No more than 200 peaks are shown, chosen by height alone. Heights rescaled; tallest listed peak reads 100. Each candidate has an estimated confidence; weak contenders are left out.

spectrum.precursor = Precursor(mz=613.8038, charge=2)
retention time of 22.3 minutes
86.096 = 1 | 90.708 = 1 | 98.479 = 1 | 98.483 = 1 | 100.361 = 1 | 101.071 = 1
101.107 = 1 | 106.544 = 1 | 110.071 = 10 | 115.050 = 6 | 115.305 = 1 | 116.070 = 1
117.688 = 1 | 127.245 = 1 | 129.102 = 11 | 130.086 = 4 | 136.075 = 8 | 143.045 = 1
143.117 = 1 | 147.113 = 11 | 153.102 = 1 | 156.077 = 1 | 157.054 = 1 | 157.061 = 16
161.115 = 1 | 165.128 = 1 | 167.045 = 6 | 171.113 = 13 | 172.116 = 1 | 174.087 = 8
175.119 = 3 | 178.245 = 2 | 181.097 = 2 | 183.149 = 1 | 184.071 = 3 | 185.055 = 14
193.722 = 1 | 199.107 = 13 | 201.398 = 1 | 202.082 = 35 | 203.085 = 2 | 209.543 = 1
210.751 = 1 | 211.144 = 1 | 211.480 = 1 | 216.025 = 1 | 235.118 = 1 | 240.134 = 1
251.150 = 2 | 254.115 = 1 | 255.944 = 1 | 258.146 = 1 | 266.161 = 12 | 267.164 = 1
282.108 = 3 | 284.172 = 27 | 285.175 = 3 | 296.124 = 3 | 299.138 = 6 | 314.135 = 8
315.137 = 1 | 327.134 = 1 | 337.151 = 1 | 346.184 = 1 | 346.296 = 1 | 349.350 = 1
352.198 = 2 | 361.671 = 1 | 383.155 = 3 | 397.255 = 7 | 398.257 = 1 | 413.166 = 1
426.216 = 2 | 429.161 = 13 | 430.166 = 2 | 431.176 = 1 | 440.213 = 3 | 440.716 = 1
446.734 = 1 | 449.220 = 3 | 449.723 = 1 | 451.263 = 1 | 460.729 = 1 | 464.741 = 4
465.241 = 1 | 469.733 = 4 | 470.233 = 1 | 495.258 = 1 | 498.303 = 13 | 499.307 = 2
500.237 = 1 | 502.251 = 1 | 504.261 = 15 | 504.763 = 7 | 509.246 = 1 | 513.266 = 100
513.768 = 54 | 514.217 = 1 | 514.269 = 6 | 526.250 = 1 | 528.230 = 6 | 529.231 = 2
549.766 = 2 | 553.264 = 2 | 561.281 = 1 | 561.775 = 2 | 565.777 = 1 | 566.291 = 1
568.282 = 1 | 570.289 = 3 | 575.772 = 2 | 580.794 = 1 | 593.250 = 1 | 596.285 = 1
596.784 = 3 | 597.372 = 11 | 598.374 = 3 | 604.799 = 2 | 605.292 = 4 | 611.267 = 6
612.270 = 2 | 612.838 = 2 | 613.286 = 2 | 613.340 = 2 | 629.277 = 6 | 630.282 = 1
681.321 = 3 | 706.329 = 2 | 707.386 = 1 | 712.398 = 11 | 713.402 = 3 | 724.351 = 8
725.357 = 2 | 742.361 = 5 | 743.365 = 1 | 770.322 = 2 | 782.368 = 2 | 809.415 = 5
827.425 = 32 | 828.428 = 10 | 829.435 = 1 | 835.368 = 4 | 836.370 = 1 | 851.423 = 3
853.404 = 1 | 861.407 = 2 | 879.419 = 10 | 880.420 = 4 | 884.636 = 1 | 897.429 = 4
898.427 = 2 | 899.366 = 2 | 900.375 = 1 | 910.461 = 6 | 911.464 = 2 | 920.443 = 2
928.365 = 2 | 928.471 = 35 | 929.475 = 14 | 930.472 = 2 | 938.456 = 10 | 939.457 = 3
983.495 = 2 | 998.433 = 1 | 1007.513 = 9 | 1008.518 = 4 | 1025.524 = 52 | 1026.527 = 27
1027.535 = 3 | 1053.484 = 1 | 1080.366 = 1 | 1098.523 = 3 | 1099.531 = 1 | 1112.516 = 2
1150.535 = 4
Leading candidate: SNPTDDVTIHK
Confidence: confident
PTMs: none
Molecular formula: C51H83N15O20
Calculated monoisotopic mass: 1225.5939 Da
Precursor mass error: -0.7 ppm
Explained intensity: 76%
Backbone bonds with an ion: 10 of 10
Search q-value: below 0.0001
Precursor neutral mass: 1225.593 Da
Order taken from the database: none
Peaks accounted for:
- 147.113: y1 +K
- 284.172: y2 +H
- 397.255: y3 +I
- 498.303: y4 +T
- 597.372: y5 +V
- 712.398: y6 +D
- 827.425: y7 +D
- 928.471: y8 +T
- 464.741: y8++
- 1025.524: y9 +P
- 513.266: y9++
- 570.289: y10++ +N
- 202.082: b2 +SN
- 299.138: b3 +P
- 129.102: y1-H2O
- 130.086: y1-NH3
- 266.161: y2-H2O
- 809.415: y7-H2O
- 910.461: y8-H2O
- 1007.513: y9-H2O
- 504.261: y9-H2O++
- 561.281: y10-H2O++
- 561.775: y10-NH3++
- 184.071: b2-H2O
- 185.055: b2-NH3
- 282.108: b3-NH3
- 383.155: b4-NH3
- 174.087: a2
- 604.799: precursor-H2O++
- 605.292: precursor-NH3++
- 171.113: internal PT-CO
- 181.097: internal PT-H2O
- 199.107: internal PT
- 251.150: internal IH
- 296.124: internal PTD-H2O
- 314.135: internal PTD
- 352.198: internal TIH
- 429.161: internal PTDD
- 431.176: internal TDDV
- 451.263: internal VTIH
- 528.230: internal PTDDV
- 629.277: internal PTDDVT
- 86.096: Imm-L/I
- 101.107: Imm-K
- 110.071: Imm-H
- 172.116: internal PT-CO 13C
- 203.085: b2 13C
- 267.164: y2-H2O 13C
- 285.175: y2 13C
- 315.137: internal PTD 13C
- 398.257: y3 13C
- 430.166: internal PTDD 13C
- 465.241: y8++ 13C
- 499.307: y4 13C
- 504.763: y9-H2O++ 13C
- 513.768: y9++ 13C
- 514.269: y9++ 13C2
- 529.231: internal PTDDV 13C
- 598.374: y5 13C
- 630.282: internal PTDDVT 13C
- 713.402: y6 13C
- 828.428: y7 13C
- 829.435: y7 13C2
- 911.464: y8-H2O 13C
- 929.475: y8 13C
- 930.472: y8 13C2
- 1008.518: y9-H2O 13C
- 1026.527: y9 13C
- 1027.535: y9 13C2
Another precursor seems to contribute: YYENM[+15.9949]YGNR (2+, m/z 613.25): y1 175.119, b2 327.134, y3 346.184, y4 509.246, y6 770.322, y7 899.366

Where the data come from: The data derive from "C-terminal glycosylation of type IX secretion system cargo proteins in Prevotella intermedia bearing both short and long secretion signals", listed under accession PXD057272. Sample from Prevotella intermedia ATCC 25611 = DSM 20706. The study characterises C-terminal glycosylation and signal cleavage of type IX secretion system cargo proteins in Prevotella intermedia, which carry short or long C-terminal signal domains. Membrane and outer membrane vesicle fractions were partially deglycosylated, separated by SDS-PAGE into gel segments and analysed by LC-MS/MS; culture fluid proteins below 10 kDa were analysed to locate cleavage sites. Enzyme: trypsin. The mass spectrometer was Orbitrap Fusion Lumos.